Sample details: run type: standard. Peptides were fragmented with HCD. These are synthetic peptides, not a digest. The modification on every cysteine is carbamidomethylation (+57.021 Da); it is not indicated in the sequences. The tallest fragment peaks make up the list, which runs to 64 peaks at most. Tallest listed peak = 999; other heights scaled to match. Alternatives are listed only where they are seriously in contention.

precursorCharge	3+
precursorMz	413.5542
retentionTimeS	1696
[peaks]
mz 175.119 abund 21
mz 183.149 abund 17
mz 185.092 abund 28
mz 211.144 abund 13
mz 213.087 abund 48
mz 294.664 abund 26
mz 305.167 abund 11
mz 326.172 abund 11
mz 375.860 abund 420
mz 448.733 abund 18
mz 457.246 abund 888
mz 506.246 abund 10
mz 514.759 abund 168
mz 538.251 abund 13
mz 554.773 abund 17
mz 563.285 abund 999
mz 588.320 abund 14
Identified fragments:
y1 175.12
y4 588.32
y4^2 294.66
y7^2 457.25
y7^3 305.17
y8^2 514.76
y9^2 563.29
y9^3 375.86
b2 211.14
b3 326.17
y7-NH3^2 448.73
y8-NH3^2 506.25
y9-NH3^2 554.77
a2 183.15
PD-CO internal 185.09
PD internal 213.09
PDPLD internal 538.25
ID: IPDPLDRQER (secure, 99%)
Mods: none
Formula: C52H87N17O18
Calculated mass: 1237.6415 Da
Mass error: -0.6 ppm
Bond coverage: 5 of 9
Order not shown by the fragments: P4-D6, R7-E9